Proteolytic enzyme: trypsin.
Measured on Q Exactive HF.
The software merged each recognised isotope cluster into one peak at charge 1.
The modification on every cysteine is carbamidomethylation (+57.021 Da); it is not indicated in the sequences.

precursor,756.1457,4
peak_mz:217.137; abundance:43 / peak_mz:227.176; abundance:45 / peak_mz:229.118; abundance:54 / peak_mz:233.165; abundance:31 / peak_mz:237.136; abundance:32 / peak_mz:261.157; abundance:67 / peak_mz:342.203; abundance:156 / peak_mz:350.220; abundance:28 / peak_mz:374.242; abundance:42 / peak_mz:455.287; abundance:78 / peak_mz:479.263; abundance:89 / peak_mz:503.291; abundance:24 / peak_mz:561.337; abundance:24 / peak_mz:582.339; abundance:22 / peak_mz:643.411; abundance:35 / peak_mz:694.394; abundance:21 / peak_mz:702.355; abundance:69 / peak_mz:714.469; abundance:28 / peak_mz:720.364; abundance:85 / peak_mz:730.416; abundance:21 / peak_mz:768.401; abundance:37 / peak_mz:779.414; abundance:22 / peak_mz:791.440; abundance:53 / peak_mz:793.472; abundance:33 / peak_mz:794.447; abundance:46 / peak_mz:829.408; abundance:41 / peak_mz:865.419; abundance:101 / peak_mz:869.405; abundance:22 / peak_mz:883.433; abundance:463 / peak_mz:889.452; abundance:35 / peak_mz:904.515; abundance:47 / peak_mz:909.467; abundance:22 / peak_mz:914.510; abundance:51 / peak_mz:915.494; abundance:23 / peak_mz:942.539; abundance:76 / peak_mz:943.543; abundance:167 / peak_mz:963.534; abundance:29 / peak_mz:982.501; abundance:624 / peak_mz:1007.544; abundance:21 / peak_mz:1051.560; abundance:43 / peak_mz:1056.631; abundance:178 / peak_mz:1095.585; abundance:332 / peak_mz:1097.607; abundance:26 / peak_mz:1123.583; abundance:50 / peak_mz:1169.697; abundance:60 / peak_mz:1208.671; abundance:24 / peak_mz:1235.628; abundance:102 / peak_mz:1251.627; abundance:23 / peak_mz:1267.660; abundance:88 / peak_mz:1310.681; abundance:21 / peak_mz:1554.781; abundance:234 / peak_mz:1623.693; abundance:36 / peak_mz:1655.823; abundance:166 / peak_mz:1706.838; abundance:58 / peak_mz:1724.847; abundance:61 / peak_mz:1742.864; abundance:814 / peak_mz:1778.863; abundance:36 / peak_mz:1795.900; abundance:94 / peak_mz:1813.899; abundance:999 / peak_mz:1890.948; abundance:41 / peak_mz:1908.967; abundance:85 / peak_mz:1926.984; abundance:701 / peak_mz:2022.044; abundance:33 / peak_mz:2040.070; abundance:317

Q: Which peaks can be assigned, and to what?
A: 227.176 -> internal IL; 237.136 -> b2; 350.220 -> b3; 479.263 -> b4; 582.339 -> y4; 702.355 -> b7-H2O; 720.364 -> b7; 768.401 -> y6; 865.419 -> b8-H2O; 883.433 -> b8; 982.501 -> b9; 1095.585 -> b10; 1208.671 -> b11; 1235.628 -> y10; 1554.781 -> y12; 1655.823 -> y13; 1724.847 -> y14-H2O; 1742.864 -> y14; 1795.900 -> y15-H2O; 1813.899 -> y15; 1908.967 -> y16-H2O; 1926.984 -> y16; 2022.044 -> y17-H2O; 2040.070 -> y17

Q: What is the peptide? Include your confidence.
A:
1. VHLEPGSYVILASTYRPNQQGEFFLR, 99%

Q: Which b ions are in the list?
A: b2, b3, b4, b7, b8, b9, b10 and b11.